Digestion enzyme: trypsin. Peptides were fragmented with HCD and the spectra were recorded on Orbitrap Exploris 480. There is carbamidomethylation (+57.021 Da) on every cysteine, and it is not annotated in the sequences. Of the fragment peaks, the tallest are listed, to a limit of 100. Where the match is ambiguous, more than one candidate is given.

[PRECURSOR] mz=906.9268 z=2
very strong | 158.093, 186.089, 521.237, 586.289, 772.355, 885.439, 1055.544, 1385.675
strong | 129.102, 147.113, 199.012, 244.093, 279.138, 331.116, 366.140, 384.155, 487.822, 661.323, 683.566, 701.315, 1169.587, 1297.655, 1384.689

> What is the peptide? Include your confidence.
NADGASGANGIIADEYFK, probability 99%

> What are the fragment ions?
- y1, 147.113
- y4, 586.289
- y5, 701.315
- y6, 772.355
- y7, 885.439
- y9, 1055.544
- y10, 1169.587
- y12, 1297.655
- y13, 1384.689
- b2, 186.089
- y1-H2O, 129.102
- a2, 158.093
- int ADG, 244.093

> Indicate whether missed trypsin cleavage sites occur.
None.

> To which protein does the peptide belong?
Carboxylic ester hydrolase (ces2a, Q08BF1), residues 377 to 394.

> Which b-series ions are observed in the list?
b2.